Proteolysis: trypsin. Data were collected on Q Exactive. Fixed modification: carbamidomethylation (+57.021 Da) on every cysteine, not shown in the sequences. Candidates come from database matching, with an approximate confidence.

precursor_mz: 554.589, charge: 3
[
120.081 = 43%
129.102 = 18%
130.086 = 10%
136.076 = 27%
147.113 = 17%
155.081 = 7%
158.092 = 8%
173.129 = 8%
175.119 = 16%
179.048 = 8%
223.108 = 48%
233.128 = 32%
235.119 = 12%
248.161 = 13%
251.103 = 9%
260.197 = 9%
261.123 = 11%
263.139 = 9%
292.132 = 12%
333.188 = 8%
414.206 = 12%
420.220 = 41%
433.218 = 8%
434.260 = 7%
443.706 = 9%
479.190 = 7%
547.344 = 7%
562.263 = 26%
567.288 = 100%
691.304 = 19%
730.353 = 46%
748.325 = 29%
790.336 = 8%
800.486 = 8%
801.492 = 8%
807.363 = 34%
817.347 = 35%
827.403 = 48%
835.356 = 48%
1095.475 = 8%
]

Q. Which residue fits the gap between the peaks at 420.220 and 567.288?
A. Gap of 147.068 observed, consistent with residue mass 147.068 for phenylalanine (F).

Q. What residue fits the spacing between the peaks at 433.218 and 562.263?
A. The gap is 129.045, which matches glutamate (E), residue mass 129.043.

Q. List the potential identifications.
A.
1. RFEEEGSPYFSSAR	near certain

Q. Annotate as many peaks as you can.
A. 120.081 immonium F; 136.076 immonium Y; 158.092 y1-17; 175.119 y1; 233.128 int PY-28; 261.123 int PY; 333.188 y3; 414.206 y7(2+); 420.220 y4; 433.218 b3; 562.263 b4; 567.288 y5; 691.304 b5; 730.353 y6; 748.325 b6; 807.363 a7; 817.347 b7-18; 827.403 y7; 835.356 b7; 1095.475 b9

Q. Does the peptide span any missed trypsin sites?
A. 1 left uncut: after R1.

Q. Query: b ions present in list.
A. b3, b4, b5, b6, b7 and b9.

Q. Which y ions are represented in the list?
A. y1, y3, y4, y5, y6 and y7.

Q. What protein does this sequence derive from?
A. Methylcrotonoyl-CoA carboxylase beta chain, mitochondrial (mccc2, A0A8C4H512), residues 513 to 526.